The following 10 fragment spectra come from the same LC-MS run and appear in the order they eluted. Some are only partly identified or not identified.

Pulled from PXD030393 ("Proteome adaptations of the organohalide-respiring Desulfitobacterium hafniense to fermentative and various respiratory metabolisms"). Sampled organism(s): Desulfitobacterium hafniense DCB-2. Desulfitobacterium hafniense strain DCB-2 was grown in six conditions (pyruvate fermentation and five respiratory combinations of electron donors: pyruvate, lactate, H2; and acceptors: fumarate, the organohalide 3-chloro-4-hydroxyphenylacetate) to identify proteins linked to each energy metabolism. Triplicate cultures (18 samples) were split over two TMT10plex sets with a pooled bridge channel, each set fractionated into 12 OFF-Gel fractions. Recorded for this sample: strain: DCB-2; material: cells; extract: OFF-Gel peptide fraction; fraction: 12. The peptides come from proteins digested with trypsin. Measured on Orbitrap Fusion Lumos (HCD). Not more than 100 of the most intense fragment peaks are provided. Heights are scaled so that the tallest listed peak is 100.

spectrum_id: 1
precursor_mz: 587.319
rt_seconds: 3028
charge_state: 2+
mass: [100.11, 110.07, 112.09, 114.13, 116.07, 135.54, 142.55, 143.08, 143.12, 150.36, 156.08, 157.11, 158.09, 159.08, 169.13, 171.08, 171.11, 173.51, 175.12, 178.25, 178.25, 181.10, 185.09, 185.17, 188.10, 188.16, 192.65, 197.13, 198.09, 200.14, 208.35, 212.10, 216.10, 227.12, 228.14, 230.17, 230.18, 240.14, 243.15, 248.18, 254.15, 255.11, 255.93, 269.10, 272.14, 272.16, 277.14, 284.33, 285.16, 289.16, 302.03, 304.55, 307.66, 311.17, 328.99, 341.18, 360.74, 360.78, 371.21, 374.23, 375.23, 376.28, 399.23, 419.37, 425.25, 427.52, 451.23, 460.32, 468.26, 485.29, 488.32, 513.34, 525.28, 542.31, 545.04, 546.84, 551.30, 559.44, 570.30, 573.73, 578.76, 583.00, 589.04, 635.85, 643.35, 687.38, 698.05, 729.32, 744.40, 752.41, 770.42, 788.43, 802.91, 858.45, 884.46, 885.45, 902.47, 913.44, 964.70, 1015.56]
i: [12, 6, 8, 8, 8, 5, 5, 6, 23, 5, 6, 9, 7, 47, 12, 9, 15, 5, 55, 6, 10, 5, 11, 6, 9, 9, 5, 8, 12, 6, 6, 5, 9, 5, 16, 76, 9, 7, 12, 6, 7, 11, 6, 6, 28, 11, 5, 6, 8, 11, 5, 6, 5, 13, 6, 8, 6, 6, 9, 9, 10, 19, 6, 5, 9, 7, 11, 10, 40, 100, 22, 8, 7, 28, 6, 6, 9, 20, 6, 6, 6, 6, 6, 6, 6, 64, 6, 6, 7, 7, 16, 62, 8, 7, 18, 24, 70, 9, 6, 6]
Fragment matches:
imm. R-NH3 112.09
int(GL-CO) 143.12
y1-H2O 157.11
y1-NH3 158.09
b2 159.08
int(PV-CO) 169.13
int(GL) 171.11
y1 175.12
int(NT-CO) 188.10
int(PV) 197.13
int(NT-H2O) 198.09
int(LN-CO) 200.14
int(NT) 216.10
int(LN) 228.14
b3-H2O 254.15
y2-NH3 272.14
b3 272.16
y5-NH3²⁺ 285.16
y2 289.16
int(PVN) 311.17
y3-NH3 371.21
int(TTPV) 399.23
y4-NH3 468.26
y4 485.29
y6 687.38
y7-H2O 770.42
y7 788.43
y8-H2O 884.46
y8-NH3 885.45
y8 902.47
y9 1015.56
Candidate: TGLNTTTPVNR (0.99)

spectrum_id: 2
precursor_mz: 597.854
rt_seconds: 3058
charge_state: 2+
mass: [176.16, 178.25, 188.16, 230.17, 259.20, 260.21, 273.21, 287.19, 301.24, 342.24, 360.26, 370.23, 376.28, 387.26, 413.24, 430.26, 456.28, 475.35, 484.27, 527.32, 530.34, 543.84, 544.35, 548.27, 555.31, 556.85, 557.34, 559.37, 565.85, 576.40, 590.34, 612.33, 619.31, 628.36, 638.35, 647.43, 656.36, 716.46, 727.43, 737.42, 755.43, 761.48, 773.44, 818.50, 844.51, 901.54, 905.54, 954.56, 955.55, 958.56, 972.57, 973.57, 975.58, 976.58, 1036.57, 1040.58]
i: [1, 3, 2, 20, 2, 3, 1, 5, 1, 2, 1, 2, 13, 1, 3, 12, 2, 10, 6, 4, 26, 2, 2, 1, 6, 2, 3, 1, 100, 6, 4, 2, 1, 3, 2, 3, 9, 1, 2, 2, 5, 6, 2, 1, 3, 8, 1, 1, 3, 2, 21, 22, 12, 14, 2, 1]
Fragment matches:
intact tag 230.17
a1 259.20
b1 287.19
b2-CH4SO 370.23
y1 376.28
y2 475.35
b3-CH4SO 484.27
b3 548.27
b4-CH4SO 555.31
y3-NH3 559.37
parent-CH4SO²⁺ 565.85
y3 576.40
b4 619.31
y4 647.43
b5-CH4SO 656.36
b6-CH4SO 755.43
y5 761.48
y6-CH4SO 844.51
Candidate: (tmt)-GM(ox)NATVK(tmt) (0.90)

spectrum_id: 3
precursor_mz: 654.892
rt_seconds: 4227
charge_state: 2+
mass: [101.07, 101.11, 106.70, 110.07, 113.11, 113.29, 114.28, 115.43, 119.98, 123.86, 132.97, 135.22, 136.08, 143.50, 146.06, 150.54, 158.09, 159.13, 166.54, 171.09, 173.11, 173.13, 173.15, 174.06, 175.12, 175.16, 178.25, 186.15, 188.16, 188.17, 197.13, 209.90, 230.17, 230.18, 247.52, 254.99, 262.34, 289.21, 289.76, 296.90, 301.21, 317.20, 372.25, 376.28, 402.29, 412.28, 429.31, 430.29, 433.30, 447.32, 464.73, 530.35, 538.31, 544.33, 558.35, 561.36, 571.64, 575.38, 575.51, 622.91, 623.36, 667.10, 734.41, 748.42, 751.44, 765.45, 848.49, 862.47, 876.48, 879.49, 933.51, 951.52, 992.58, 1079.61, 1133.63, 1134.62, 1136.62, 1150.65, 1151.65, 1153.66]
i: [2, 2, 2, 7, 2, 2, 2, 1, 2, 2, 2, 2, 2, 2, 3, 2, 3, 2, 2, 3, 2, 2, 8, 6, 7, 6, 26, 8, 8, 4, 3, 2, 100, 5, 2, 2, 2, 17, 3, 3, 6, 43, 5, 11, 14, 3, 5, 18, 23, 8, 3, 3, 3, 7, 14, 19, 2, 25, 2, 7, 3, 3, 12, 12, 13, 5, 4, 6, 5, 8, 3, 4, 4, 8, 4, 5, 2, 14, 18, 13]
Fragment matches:
imm. Q 101.07
intact tag 230.17
a1 289.21
b1 317.20
y1 376.28
a2 402.29
b2-H2O 412.28
b2 430.29
y2 433.30
a3 530.35
y3-NH3 544.33
b3 558.35
y3 561.36
y4-NH3 734.41
b4 748.42
y4 751.44
a5 848.49
y5-NH3 862.47
b5 876.48
y5 879.49
b6 933.51
y6 992.58
Candidate: (tmt)-SIQW(kyn)QGK(tmt) (0.90)

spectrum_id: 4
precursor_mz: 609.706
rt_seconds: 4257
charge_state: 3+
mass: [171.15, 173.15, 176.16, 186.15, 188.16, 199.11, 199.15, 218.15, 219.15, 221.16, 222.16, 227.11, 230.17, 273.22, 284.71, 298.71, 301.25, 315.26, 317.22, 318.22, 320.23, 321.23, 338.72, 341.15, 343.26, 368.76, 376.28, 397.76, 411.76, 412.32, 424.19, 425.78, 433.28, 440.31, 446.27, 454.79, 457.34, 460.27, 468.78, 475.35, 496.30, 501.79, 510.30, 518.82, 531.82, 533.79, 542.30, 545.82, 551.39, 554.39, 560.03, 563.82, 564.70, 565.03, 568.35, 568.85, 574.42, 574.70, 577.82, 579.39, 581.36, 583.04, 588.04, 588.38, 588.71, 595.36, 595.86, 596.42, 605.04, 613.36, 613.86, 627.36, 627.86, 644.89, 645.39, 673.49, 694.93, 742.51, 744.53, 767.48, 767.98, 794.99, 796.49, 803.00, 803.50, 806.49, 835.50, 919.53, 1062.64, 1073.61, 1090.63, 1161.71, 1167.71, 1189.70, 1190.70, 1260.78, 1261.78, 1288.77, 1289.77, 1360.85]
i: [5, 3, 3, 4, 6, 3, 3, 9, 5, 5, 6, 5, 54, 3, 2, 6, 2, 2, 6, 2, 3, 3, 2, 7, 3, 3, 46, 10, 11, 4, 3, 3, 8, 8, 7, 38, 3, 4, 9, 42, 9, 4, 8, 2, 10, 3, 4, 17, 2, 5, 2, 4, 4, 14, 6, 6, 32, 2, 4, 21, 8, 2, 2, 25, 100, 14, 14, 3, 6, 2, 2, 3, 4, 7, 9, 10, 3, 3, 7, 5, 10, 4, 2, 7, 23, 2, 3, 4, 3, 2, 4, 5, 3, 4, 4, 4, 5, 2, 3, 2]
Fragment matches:
intact tag 230.17
b3²⁺ 298.71
b4-NH3²⁺ 338.72
int(PEN) 341.15
y1 376.28
b5²⁺ 411.76
a2 412.32
b2 440.31
y2-H2O 457.34
b6-NH3²⁺ 460.27
b6²⁺ 468.78
y2 475.35
b7-NH3²⁺ 533.79
b7²⁺ 542.30
y3 574.42
b8²⁺ 577.82
b3-NH3 579.39
parent-CH4SO³⁺ 588.38
b3 596.42
b9²⁺ 627.36
b9²⁺ M+1 627.86
y4 673.49
y5 744.53
b6-NH3 919.53
b8-CH4SO 1090.63
y9-CH4SO 1167.71
b9-CH4SO 1189.70
b9-CH4SO M+1 1190.70
b10-CH4SO 1288.77
b10-CH4SO M+1 1289.77
Candidate: (tmt)-PLRPENM(ox)AVVVK(tmt) (0.99)

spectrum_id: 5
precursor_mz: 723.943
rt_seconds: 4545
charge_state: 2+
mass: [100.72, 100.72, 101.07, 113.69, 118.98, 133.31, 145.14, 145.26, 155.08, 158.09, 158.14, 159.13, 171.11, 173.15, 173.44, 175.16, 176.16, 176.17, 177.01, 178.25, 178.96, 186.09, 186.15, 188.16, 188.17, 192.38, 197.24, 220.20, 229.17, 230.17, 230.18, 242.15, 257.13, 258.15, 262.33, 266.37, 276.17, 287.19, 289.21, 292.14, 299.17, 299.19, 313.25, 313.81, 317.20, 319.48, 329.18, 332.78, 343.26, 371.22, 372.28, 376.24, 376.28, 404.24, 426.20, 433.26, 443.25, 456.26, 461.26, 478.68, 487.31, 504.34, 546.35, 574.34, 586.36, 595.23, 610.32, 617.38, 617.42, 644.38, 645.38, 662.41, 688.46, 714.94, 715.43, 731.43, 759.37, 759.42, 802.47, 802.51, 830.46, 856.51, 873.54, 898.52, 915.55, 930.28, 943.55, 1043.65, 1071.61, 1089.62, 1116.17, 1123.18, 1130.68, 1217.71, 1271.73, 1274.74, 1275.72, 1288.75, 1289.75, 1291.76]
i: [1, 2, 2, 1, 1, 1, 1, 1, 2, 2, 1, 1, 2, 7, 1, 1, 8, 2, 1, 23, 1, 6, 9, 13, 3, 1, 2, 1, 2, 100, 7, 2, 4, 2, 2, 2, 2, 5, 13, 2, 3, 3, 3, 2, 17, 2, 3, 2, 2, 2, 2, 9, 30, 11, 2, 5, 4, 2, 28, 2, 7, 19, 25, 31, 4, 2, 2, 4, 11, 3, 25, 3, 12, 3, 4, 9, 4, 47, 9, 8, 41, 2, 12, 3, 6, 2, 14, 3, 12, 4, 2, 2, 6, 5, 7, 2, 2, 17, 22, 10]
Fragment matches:
imm. Q 101.07
int(AN-CO) 158.09
int(GL) 171.11
int(AN) 186.09
intact tag 230.17
int(LQ) 242.15
int(ANA) 257.13
int(SGL) 258.15
a1 289.21
int(LAN) 299.17
b1 317.20
int(SGLA) 329.18
a2 376.24
y1 376.28
b2 404.24
a3 433.26
b3-H2O 443.25
b3 461.26
y2-NH3 487.31
y2 504.34
a4 546.35
b4 574.34
a5 617.38
y3 617.42
b5 645.38
y4 688.46
parent-H2O²⁺ 714.94
parent-NH3²⁺ 715.43
a6 731.43
b6 759.42
a7 802.47
y5 802.51
b7 830.46
y6-NH3 856.51
y6 873.54
a8 915.55
b8 943.55
y8 1043.65
b9 1071.61
y9 1130.68
Candidate: (tmt)-SSGLANALQK(tmt) (0.99)

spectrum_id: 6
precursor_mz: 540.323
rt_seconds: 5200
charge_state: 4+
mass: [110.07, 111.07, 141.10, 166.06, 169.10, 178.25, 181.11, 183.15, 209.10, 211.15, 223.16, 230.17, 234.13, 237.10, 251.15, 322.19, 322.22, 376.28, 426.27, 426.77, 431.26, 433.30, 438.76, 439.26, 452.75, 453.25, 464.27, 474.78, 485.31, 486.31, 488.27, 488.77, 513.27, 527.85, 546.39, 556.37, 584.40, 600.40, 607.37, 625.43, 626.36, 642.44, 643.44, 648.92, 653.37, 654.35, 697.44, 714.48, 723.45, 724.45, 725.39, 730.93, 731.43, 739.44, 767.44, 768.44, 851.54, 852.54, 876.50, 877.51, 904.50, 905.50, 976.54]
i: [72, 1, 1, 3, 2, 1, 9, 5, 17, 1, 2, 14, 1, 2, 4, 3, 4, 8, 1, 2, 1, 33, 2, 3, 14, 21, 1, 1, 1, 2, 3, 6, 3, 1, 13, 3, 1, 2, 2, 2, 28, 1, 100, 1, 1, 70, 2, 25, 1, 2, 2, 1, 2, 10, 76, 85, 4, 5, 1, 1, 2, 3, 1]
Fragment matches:
imm. H 110.07
intact tag 230.17
b2 464.27
y8²⁺ 527.85
y9²⁺ 584.40
y10²⁺ 648.92
y7 697.44
b4 725.39
b8²⁺ 731.43
b11-NH3²⁺ 877.51
Candidate: (tmt)-SFFNHEIK(tmt)PVIVGGR (0.80); something else (0.20)

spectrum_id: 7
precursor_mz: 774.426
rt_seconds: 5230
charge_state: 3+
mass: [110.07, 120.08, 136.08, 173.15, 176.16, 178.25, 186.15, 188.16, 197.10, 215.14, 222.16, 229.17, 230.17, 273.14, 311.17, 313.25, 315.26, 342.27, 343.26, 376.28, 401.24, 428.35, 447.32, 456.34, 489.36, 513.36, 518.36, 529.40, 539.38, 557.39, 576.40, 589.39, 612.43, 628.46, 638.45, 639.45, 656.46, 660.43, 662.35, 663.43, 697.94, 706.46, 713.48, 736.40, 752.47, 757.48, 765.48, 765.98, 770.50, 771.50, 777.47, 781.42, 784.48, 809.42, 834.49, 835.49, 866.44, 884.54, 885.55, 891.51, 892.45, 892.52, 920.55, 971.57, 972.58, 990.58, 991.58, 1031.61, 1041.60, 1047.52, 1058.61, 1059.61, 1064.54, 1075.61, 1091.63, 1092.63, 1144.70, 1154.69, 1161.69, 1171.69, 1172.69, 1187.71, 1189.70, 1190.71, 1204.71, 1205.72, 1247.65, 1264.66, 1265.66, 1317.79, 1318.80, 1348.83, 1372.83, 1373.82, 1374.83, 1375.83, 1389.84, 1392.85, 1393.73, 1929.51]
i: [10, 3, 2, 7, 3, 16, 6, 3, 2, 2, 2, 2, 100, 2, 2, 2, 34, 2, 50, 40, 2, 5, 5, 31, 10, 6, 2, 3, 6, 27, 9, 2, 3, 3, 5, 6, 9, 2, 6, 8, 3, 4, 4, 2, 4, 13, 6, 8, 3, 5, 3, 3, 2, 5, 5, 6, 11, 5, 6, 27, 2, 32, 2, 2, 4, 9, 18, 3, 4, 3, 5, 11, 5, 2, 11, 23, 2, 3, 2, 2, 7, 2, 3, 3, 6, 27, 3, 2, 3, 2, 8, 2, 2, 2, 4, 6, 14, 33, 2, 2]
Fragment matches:
imm. H 110.07
imm. F 120.08
imm. Y 136.08
intact tag 230.17
y1 376.28
b2 401.24
y2 447.32
y3 518.36
y4 589.39
y5 660.43
b4 662.35
y6 757.48
a5 781.42
b5 809.42
b6 866.44
y7 920.55
b8-NH3 1047.52
b8 1064.54
b10 1264.66
Candidate: (tmt)-GNFNFGPTISHYPAAAAK(tmt) (0.90)

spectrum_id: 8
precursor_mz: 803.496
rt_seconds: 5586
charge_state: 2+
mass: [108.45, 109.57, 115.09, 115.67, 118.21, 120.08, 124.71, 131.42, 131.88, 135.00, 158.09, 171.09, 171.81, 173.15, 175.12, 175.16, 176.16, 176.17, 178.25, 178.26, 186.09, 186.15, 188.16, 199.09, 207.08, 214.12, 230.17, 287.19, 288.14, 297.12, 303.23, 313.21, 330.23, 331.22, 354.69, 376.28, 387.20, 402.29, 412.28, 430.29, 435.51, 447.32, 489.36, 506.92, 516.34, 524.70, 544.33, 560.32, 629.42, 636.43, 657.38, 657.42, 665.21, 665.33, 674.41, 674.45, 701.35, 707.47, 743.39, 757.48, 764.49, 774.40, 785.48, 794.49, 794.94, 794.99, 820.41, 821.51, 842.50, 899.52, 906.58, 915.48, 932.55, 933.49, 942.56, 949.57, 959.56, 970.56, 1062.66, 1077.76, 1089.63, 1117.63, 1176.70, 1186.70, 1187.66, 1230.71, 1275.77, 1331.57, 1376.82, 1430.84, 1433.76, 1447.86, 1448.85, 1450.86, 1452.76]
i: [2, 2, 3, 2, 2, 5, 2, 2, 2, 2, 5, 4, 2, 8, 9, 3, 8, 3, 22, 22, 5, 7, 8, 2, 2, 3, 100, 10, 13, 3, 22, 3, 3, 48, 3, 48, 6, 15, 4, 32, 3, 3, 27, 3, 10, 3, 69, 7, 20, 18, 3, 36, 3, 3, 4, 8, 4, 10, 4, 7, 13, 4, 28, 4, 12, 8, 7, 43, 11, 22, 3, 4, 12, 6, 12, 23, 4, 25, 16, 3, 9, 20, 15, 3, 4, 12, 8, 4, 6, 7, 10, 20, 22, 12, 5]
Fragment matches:
imm. F 120.08
int(QG-CO) 158.09
int(QG) 186.09
int(VN) 214.12
intact tag 230.17
a1 303.23
b1 331.22
y1 376.28
a2 402.29
b2-H2O 412.28
b2 430.29
y2 489.36
a3 516.34
b3 544.33
a4 629.42
y3 636.43
b4 657.42
y4 707.47
a5 757.48
y5 764.49
b5 785.48
parent-H2O²⁺ 794.49
parent-NH3²⁺ 794.99
y6 821.51
b6 842.50
b7 899.52
y7-NH3 932.55
a8 942.56
y7 949.57
b8 970.56
y8 1062.66
a9 1089.63
b9 1117.63
y9 1176.70
b10 1230.71
y10 1275.77
Candidate: (tmt)-TVNLQGGAFLK(tmt) (0.99)

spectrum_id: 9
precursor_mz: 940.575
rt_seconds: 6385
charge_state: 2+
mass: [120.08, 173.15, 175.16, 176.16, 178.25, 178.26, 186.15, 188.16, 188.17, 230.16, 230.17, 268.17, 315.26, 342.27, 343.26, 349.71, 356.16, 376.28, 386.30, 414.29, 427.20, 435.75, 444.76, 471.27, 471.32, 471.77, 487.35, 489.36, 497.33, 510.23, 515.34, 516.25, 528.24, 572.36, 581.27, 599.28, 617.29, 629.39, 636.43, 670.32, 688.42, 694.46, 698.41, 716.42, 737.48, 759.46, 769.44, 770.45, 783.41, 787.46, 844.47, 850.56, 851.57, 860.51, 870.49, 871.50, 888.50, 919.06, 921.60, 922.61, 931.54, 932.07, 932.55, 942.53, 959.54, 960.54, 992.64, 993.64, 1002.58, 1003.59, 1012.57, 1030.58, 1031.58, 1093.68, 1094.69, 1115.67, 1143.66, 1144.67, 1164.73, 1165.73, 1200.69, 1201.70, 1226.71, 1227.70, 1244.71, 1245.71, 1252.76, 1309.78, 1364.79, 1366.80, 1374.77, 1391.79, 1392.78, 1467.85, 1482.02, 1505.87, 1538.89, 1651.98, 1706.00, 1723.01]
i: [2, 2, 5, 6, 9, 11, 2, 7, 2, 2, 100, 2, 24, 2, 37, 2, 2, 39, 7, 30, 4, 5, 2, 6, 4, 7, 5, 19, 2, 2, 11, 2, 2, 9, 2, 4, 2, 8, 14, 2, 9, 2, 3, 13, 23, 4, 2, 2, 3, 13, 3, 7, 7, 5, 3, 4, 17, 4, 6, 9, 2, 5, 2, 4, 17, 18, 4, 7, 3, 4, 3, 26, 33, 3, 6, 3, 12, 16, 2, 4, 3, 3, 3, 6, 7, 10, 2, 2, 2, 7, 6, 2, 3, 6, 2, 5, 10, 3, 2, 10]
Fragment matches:
imm. F 120.08
intact tag 230.17
a1 315.26
b1 343.26
y1 376.28
a2 386.30
b2 414.29
a3 487.35
y2 489.36
b3-H2O 497.33
b3 515.34
b4 572.36
b5 629.39
y3 636.43
a6 688.42
b6-H2O 698.41
b6 716.42
y4 737.48
a7 759.46
y14²⁺ 769.44
b7 787.46
y5 850.56
y5 M+1 851.57
a8 860.51
b8-H2O 870.49
b8 888.50
y6 921.60
a9 931.54
parent-NH3²⁺ 932.07
b9 959.54
b9 M+1 960.54
y7 992.64
a10 1002.58
a10 M+1 1003.59
b10-H2O 1012.57
b10 1030.58
b10 M+1 1031.58
y8 1093.68
a11 1115.67
b11 1143.66
b11 M+1 1144.67
y9 1164.73
b12-H2O 1226.71
b12 1244.71
b12 M+1 1245.71
b13 1391.79
Candidate: (tmt)-LATGGSATAAITFLK(tmt) (0.99)

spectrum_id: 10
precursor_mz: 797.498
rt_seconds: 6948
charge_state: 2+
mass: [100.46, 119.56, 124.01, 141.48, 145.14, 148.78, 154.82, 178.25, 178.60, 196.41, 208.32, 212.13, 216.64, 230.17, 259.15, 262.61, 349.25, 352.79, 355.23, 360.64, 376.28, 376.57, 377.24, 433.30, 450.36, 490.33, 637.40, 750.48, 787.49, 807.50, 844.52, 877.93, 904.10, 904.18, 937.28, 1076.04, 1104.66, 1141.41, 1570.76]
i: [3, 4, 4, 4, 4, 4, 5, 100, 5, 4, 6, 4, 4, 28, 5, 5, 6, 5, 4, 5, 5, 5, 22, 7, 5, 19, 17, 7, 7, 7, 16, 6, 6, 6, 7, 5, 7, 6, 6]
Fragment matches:
intact tag 230.17
a1 349.25
y1 376.28
b1 377.24
y2 433.30
b2 490.33
b3 637.40
b4 750.48
y6 787.49
b5 807.50
y7 844.52
Candidate: (tmt)-FIFLGPTGVGK(tmt) (0.85); (tmt)-FLFLGPTGVGK(tmt) (0.15)
Mass alone cannot separate the I and L versions.